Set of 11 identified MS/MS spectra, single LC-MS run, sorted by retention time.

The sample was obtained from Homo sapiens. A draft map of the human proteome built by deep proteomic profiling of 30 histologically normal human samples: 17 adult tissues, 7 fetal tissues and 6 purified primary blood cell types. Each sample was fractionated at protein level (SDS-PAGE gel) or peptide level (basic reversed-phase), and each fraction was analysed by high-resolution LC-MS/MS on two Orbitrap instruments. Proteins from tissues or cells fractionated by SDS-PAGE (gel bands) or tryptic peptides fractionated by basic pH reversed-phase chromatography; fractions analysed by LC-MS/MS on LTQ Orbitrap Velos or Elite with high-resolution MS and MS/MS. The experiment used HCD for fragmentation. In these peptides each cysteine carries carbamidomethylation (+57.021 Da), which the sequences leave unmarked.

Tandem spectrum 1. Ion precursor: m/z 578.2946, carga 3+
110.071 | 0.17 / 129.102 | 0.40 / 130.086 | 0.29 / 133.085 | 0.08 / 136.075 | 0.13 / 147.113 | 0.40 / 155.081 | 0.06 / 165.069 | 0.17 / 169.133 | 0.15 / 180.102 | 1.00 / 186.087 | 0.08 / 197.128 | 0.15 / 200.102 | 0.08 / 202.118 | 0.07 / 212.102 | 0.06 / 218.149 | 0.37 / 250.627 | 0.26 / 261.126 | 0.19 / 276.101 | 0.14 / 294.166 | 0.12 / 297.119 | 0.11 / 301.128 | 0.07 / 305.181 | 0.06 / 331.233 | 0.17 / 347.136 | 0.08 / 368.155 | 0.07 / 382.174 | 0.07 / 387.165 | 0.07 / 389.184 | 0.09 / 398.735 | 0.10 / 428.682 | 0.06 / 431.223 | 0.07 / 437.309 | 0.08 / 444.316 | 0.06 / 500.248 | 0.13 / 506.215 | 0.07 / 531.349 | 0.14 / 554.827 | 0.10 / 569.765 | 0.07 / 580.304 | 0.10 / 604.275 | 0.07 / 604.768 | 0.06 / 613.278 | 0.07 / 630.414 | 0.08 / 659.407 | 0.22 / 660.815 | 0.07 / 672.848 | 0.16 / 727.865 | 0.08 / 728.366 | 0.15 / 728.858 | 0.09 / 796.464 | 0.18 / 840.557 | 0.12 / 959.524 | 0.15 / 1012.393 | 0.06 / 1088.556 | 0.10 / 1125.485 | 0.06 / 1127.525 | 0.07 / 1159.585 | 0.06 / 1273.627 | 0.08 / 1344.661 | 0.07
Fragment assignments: immonium H (110.071) | y1-H2O (129.102) | y1-NH3 (130.086) | immonium Y (136.075) | y1 (147.113) | b2-CH4SO (197.128) | y2 (218.149) | b2 (261.126) | y3 (331.233) | int(M[Oxidation]QA) (347.136) | b3 (389.184) | y7(2+) (398.735) | y4 (444.316) | y5 (531.349) | y10(2+) (580.304) | y6 (659.407) | y12(2+) (672.848) | y13-H2O(2+) (727.865) | y13-NH3(2+) (728.366) | y7 (796.464) | y8 (959.524)
Peptide matches:
#1 IM[Oxidation]QANAEYHQSILAK, confident

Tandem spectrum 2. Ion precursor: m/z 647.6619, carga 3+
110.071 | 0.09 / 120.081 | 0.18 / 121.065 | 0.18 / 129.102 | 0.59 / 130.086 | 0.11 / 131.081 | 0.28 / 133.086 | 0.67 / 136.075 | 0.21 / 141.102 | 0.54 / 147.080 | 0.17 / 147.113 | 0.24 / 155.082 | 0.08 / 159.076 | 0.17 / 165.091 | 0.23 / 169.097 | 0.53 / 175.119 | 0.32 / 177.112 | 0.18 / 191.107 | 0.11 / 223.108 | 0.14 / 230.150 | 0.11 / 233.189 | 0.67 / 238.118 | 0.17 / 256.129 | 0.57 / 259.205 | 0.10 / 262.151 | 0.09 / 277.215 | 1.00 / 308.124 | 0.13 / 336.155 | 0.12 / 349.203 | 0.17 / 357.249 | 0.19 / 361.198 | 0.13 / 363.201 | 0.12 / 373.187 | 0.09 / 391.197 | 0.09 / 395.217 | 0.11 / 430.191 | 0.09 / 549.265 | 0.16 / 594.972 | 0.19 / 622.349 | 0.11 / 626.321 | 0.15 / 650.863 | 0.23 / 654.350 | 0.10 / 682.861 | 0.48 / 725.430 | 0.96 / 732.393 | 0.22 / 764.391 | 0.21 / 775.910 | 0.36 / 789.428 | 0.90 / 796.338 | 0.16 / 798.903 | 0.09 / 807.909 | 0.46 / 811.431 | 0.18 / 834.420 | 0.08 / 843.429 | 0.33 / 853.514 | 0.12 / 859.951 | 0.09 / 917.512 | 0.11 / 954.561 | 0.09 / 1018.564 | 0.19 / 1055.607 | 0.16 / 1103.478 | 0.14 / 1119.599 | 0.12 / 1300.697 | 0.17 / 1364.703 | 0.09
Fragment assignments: a2 (131.081) | immonium Y (136.075) | b2 (159.076) | y1 (175.119) | b3-H2O (238.118) | b3 (256.129) | y2 (262.151) | int(SYG) (308.124) | int(KPM[Oxidation]) (373.187) | y7(2+) (395.217) | y17(3+) (594.972) | y12-CH4SO(2+) (622.349) | y13-CH4SO(2+) (650.863) | y12(2+) (654.350) | y13(2+) (682.861) | y7-CH4SO (725.430) | y14-CH4SO(2+) (732.393) | y14(2+) (764.391) | y15-CH4SO(2+) (775.910) | y7 (789.428) | y15-H2O(2+) (798.903) | y15(2+) (807.909) | y16-CH4SO(2+) (811.431) | y16-H2O(2+) (834.420) | y16(2+) (843.429) | y9 (1018.564)
Peptide matches:
#1 SAPASYGSTTTKPM[Oxidation]GLLSR, confident

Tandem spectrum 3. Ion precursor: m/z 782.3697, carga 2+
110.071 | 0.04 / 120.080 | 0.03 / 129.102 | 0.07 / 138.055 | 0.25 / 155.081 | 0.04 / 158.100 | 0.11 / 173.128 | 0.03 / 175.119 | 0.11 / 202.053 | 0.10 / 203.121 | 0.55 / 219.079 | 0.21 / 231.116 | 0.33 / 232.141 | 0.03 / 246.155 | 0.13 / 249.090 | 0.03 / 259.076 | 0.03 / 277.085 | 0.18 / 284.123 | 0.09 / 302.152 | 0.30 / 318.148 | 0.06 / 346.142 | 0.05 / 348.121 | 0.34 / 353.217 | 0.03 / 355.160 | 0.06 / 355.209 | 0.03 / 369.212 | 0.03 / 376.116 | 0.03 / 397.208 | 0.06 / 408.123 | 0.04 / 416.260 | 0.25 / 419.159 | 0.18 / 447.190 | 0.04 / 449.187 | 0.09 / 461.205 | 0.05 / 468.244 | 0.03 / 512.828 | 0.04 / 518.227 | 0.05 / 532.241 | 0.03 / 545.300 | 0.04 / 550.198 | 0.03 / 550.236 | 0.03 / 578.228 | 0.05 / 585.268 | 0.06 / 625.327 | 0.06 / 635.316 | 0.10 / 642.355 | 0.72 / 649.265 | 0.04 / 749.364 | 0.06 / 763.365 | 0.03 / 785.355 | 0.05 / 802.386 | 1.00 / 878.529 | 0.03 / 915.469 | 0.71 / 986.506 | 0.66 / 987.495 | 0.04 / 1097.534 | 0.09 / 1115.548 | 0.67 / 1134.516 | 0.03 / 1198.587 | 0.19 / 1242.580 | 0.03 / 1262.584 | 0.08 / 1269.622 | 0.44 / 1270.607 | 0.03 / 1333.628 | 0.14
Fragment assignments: y1 (175.119) | a2 (203.121) | int(AM[Oxidation]) (219.079) | b2 (231.116) | y2 (246.155) | int(M[Oxidation]E-CO) (249.090) | int(M[Oxidation]E-H2O) (259.076) | int(M[Oxidation]E) (277.085) | int(PEG) (284.123) | b3 (302.152) | int(VAM[Oxidation]) (318.148) | int(AM[Oxidation]E) (348.121) | int(PEGI) (397.208) | y4 (416.260) | int(AM[Oxidation]EA) (419.159) | int(VAM[Oxidation]E) (447.190) | b4 (449.187) | int(M[Oxidation]EAI) (461.205) | int(PEGIA) (468.244) | y5 (545.300) | a5 (550.236) | b5 (578.228) | b6-CH4SO (585.268) | y6-NH3 (625.327) | y6 (642.355) | b6 (649.265) | y7-NH3 (785.355) | y7 (802.386) | y8 (915.469) | y9 (986.506) | y10-H2O (1097.534) | y10 (1115.548) | y11-CH4SO (1198.587) | y11 (1262.584) | y12-CH4SO (1269.622) | y12 (1333.628)
Peptide matches:
#1 MVAM[Oxidation]EAICPEGIAR, confident

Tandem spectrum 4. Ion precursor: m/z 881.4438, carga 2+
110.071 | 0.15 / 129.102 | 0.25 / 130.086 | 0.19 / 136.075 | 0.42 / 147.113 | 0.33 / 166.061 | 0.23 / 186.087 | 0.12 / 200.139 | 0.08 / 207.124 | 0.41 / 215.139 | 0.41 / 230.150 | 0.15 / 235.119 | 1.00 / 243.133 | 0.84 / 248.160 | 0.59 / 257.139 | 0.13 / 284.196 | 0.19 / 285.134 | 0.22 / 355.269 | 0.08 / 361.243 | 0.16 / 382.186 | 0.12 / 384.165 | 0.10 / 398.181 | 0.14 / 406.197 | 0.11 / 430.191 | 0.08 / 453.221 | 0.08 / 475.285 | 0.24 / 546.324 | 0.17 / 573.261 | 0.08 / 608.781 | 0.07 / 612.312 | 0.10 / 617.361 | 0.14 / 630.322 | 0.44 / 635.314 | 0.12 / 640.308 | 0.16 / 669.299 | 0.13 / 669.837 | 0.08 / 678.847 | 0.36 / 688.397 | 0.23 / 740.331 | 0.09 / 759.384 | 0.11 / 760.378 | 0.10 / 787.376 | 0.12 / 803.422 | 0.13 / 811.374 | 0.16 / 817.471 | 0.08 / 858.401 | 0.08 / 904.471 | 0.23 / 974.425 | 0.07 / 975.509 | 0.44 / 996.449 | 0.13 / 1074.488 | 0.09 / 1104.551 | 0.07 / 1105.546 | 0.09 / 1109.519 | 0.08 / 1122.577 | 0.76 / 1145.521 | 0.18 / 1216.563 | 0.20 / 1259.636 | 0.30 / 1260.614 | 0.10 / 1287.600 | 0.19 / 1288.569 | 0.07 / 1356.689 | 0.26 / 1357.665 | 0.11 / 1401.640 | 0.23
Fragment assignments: immonium H (110.071) | y1-H2O (129.102) | y1-NH3 (130.086) | immonium Y (136.075) | y1 (147.113) | int(AN) (186.087) | int(PH-CO) (207.124) | a2 (215.139) | y2-H2O (230.150) | int(PH) (235.119) | b2 (243.133) | y2 (248.160) | int(HF-CO) (257.139) | int(HF) (285.134) | y3 (361.243) | int(PHF) (382.186) | int(YPH) (398.181) | b3 (406.197) | int(PHFA) (453.221) | y4 (475.285) | y5 (546.324) | b10(2+) (573.261) | b11(2+) (608.781) | a5 (612.312) | y6 (617.361) | y12(2+) (630.322) | b5 (640.308) | int(PHFATD) (669.299) | y13-H2O(2+) (669.837) | y13(2+) (678.847) | y7 (688.397) | a6 (759.384) | y14(2+) (760.378) | b6 (787.376) | y8 (803.422) | y9 (904.471) | y10 (975.509) | b9 (1074.488) | y11-NH3 (1105.546) | y11 (1122.577) | b10 (1145.521) | b11 (1216.563) | y12 (1259.636) | b12 (1287.600) | y13 (1356.689) | b13 (1401.640)
Peptide matches:
#1 IEYPHFATDAAANLTK, confident

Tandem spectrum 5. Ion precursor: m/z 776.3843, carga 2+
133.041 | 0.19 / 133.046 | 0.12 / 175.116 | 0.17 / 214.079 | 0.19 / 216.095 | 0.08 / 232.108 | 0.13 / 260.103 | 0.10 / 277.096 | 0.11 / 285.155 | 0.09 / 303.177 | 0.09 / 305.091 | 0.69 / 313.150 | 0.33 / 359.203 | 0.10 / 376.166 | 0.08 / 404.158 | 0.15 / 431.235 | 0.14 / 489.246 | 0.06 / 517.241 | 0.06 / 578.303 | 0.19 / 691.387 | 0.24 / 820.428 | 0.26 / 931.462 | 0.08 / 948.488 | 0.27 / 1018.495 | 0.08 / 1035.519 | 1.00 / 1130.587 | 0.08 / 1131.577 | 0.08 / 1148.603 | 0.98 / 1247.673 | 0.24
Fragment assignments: y1 (175.116) | a3 (277.096) | y2 (303.177) | b3 (305.091) | a4 (376.166) | b4 (404.158) | y3 (431.235) | a5 (489.246) | b5 (517.241) | y4 (578.303) | y5 (691.387) | y6 (820.428) | y7-NH3 (931.462) | y7 (948.488) | y8-NH3 (1018.495) | y8 (1035.519) | y9-H2O (1130.587) | y9-NH3 (1131.577) | y9 (1148.603) | y10 (1247.673)
Peptide matches:
#1 SGCVLSQELFQQR, confident

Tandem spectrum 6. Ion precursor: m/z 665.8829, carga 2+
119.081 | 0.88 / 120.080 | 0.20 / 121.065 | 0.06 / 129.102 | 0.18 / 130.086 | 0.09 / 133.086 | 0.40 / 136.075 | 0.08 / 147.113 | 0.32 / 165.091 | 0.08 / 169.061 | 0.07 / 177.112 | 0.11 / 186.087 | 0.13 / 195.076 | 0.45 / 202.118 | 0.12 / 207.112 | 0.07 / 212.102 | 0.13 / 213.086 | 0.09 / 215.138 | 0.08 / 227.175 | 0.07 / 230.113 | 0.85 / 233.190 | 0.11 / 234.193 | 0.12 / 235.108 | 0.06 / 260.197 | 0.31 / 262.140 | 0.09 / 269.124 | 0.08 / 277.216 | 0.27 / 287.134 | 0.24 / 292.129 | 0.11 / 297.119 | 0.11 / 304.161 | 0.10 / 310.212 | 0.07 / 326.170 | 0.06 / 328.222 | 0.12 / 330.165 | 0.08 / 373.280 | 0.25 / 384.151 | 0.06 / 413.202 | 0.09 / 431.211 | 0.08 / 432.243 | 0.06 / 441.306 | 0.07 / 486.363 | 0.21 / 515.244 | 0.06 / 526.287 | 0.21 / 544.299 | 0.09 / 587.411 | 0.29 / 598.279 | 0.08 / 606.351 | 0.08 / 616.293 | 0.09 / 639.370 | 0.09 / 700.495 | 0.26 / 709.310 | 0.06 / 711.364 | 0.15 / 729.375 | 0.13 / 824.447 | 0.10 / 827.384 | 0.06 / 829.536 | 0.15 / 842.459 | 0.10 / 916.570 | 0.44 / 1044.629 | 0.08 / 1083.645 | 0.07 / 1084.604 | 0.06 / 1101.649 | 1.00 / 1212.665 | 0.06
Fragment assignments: y1-H2O (129.102) | y1-NH3 (130.086) | y1 (147.113) | int(QG) (186.087) | a2 (202.118) | b2-H2O (212.102) | b2-NH3 (213.086) | int(LT) (215.138) | int(LL) (227.175) | b2 (230.113) | y2 (260.197) | b3-H2O (269.124) | b3 (287.134) | int(LTL-H2O) (310.212) | int(LTL) (328.222) | int(SEL) (330.165) | y3 (373.280) | int(SELT) (431.211) | int(LTLL) (441.306) | y4 (486.363) | y5 (587.411) | y11-H2O(2+) (606.351) | y6 (700.495) | b8-H2O (827.384) | y7 (829.536) | y8 (916.570) | y9 (1044.629) | y10-H2O (1083.645) | y10 (1101.649)
Peptide matches:
#1 TQGQSELTLLLK, confident

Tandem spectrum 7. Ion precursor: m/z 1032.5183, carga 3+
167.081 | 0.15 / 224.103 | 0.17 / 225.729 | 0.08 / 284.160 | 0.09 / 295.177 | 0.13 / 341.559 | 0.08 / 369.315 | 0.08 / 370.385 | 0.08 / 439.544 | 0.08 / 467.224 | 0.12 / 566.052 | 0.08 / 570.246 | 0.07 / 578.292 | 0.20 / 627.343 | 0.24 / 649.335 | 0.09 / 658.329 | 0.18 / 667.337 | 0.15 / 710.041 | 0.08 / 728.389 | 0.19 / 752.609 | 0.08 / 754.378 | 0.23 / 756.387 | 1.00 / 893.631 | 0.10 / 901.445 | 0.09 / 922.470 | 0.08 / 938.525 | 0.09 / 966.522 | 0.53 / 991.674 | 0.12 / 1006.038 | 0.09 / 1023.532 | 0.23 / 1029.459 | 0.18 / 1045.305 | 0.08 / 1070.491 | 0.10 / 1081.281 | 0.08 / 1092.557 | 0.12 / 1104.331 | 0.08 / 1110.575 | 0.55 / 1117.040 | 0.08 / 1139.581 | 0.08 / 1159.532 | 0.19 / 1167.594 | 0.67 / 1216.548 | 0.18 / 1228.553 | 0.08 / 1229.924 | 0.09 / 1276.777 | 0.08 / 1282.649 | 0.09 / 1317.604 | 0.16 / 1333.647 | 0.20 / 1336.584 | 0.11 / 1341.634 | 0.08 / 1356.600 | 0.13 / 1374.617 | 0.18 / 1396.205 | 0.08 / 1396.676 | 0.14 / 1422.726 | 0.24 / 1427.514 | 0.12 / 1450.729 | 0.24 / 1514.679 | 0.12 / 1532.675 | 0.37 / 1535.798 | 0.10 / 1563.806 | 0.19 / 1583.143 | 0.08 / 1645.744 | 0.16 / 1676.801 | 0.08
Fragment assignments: int(PSV) (284.160) | b5 (627.343) | b13-H2O(2+) (667.337) | a6 (728.389) | y7 (754.378) | b6 (756.387) | y8 (901.445) | a8 (938.525) | b8 (966.522) | b9 (1023.532) | b10-H2O (1092.557) | b10 (1110.575) | y12 (1159.532) | b11 (1167.594) | y13 (1216.548) | y14 (1317.604) | b13-H2O (1333.647) | y15-H2O (1356.600) | y15 (1374.617) | b29(2+) (1396.205) | b14 (1450.729) | y17-H2O (1514.679) | y17 (1532.675) | b15 (1563.806)
Peptide matches:
#1 RLEVEEPLGSGPSVLGTGTGGSGGFHLAQQAS, probable

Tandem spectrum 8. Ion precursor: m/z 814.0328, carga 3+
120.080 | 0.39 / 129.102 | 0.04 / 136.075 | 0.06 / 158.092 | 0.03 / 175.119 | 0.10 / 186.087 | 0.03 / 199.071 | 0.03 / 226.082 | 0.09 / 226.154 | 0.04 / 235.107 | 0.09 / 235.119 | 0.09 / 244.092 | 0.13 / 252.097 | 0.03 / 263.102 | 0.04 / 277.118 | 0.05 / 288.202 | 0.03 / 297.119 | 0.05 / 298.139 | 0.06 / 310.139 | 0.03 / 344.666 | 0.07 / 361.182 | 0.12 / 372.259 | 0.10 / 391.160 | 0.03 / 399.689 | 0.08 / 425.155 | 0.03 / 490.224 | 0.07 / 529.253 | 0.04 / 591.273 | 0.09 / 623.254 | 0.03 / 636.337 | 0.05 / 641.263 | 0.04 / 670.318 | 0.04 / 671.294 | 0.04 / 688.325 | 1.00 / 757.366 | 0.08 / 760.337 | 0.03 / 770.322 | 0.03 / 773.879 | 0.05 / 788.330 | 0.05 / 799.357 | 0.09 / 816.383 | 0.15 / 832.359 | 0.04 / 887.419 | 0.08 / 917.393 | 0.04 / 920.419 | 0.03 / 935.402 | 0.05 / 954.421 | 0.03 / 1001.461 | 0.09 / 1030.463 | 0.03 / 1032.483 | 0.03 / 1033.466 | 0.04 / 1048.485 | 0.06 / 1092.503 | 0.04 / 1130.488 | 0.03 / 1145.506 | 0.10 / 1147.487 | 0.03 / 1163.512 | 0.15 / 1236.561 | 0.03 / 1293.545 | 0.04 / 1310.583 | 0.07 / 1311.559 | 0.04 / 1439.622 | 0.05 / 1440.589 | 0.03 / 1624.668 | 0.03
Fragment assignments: immonium F (120.080) | immonium Y (136.075) | y1-NH3 (158.092) | y1 (175.119) | int(NA) (186.087) | b2-H2O (226.082) | int(DF-CO) (235.107) | int(PH) (235.119) | b2 (244.092) | int(DF) (263.102) | int(FE) (277.118) | y6(2+) (344.666) | y3 (361.182) | int(FEN) (391.160) | y7-H2O(2+) (399.689) | y4 (490.224) | int(PHFF) (529.253) | y5 (591.273) | b5-H2O (623.254) | b5 (641.263) | y6-H2O (670.318) | y6-NH3 (671.294) | y6 (688.325) | int(PHFFLD) (757.366) | a6 (760.337) | b6-H2O (770.322) | b6 (788.330) | y7-NH3 (799.357) | y7 (816.383) | y8 (887.419) | b7-H2O (917.393) | b7 (935.402) | y9 (1001.461) | b8 (1048.485) | b9-H2O (1145.506) | b9 (1163.512) | b10-NH3 (1293.545) | b10 (1310.583) | b11 (1439.622)
Peptide matches:
#1 ENYPHFFLDFENAQPTEGER, confident

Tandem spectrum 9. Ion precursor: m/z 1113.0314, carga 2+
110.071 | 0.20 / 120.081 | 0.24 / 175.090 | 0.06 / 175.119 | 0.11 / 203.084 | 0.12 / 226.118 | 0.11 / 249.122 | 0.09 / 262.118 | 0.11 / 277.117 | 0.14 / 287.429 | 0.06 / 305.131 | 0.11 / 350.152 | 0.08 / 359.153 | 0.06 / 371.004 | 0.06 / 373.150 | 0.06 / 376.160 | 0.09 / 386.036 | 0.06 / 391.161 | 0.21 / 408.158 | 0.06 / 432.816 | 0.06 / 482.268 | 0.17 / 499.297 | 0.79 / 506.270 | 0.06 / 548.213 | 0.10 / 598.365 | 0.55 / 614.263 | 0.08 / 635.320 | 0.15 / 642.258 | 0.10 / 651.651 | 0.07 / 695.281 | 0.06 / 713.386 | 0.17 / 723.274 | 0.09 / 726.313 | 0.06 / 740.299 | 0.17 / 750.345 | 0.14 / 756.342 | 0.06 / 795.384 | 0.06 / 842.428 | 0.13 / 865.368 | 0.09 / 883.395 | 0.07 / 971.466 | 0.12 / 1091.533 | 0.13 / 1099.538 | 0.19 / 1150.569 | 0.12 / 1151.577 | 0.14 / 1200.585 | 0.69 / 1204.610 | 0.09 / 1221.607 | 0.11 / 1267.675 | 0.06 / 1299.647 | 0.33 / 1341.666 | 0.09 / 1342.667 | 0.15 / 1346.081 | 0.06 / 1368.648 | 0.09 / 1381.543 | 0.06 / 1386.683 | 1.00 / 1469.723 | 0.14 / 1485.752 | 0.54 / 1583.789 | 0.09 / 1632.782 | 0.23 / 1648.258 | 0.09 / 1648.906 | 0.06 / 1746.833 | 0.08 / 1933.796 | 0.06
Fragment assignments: immonium F (120.081) | a2 (175.090) | y1 (175.119) | b2 (203.084) | int(PQ) (226.118) | int(FE-CO) (249.122) | int(NF) (262.118) | int(FE) (277.117) | b3 (350.152) | int(TQE) (359.153) | int(FEN-H2O) (373.150) | int(FEN) (391.161) | int(MFE) (408.158) | y4-NH3 (482.268) | y4 (499.297) | y5 (598.365) | y6 (713.386) | b6-NH3 (723.274) | b6 (740.299) | y7 (842.428) | y8 (971.466) | y9 (1099.538) | y10 (1200.585) | y11 (1299.647) | y12 (1386.683) | y13 (1485.752) | y15 (1746.833)
Peptide matches:
#1 AMFENFVSVTQEEDVPQVR, confident

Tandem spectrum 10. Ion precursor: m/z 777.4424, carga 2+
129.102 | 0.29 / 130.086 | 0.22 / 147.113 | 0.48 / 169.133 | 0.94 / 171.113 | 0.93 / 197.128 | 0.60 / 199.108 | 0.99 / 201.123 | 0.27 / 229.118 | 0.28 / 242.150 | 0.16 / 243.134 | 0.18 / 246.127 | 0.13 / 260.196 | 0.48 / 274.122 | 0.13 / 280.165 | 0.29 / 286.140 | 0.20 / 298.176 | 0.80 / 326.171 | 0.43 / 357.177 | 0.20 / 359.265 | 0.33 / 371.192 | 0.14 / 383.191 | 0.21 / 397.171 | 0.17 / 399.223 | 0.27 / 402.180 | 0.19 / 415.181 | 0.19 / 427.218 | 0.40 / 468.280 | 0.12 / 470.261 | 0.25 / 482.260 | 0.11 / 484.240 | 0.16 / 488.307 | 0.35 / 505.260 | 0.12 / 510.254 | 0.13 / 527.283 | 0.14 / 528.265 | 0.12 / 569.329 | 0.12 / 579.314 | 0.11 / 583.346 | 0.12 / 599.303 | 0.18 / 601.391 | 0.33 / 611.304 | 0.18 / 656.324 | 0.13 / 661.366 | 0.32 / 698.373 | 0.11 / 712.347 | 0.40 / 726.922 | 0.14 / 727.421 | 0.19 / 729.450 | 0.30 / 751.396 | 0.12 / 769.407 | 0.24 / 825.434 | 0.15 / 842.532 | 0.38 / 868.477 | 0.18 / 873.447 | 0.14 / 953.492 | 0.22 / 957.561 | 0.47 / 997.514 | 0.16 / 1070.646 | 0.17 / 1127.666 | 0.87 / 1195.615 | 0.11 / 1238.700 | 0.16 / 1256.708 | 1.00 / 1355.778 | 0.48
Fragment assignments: y1-H2O (129.102) | y1-NH3 (130.086) | y1 (147.113) | int(PV-CO) (169.133) | a2 (171.113) | int(PV) (197.128) | b2 (199.108) | int(VE-CO) (201.123) | int(VE) (229.118) | int(IQ) (242.150) | int(LE) (243.134) | y2 (260.196) | b3-H2O (280.165) | int(VEG) (286.140) | b3 (298.176) | int(PVE) (326.171) | int(DIQ) (357.177) | y3 (359.265) | int(QLE) (371.192) | int(PVEG) (383.191) | a4 (399.223) | int(EGLD) (415.181) | b4 (427.218) | int(LDIQ) (470.261) | b5 (484.240) | y4 (488.307) | b6-H2O (579.314) | y5 (601.391) | int(PVEGLD) (611.304) | b7 (712.347) | y13(2+) (726.922) | y13(2+) isotope (727.421) | y6 (729.450) | b8 (825.434) | y7 (842.532) | b9 (953.492) | y8 (957.561) | y9 (1070.646) | y10 (1127.666) | b11 (1195.615) | y11-H2O (1238.700) | y11 (1256.708) | y12 (1355.778)
Peptide matches:
#1 TPVEGLDIQLEVLK, confident

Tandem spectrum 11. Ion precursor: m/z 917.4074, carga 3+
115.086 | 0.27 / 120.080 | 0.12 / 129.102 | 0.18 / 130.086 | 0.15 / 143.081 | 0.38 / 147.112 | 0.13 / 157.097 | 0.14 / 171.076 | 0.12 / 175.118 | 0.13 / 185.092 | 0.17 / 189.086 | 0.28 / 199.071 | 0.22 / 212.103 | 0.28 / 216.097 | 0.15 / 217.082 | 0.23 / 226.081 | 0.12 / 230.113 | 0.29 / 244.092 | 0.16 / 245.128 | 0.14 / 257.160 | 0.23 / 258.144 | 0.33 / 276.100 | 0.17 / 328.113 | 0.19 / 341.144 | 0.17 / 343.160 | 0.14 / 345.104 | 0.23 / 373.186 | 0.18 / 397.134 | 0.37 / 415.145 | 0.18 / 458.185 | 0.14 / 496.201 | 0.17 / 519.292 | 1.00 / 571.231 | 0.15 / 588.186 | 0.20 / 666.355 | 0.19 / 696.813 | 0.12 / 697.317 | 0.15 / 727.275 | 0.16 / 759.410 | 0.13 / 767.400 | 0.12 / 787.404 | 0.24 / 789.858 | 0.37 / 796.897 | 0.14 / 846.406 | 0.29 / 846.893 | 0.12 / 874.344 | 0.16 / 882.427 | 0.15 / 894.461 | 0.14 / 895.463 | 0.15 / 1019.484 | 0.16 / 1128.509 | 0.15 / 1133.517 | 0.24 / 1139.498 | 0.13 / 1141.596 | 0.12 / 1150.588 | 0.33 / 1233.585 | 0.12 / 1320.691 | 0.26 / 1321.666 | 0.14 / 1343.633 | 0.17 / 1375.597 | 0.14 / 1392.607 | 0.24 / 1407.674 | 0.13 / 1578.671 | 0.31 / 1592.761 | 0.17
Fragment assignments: a2 (115.086) | immonium F (120.080) | y1-H2O (129.102) | y1-NH3 (130.086) | b2 (143.081) | y1 (147.112) | b3-H2O (212.103) | b3 (230.113) | y2-H2O (257.160) | y2-NH3 (258.144) | b4-H2O (341.144) | int(NDI) (343.160) | int(DND) (345.104) | int(PFQ) (373.186) | int(DNDI) (458.185) | y4 (519.292) | y5 (666.355) | y11(2+) (696.813) | y11(2+) isotope (697.317) | y6 (767.400) | y12(2+) (789.858) | y13(2+) (846.406) | y7 (882.427) | y8 (1019.484) | y9 (1133.517) | y18(2+) (1139.498) | y11-NH3 (1375.597) | y11 (1392.607) | y12 (1578.671)
Peptide matches:
#1 AASENEDNDILWCVNHDTFPFQK, confident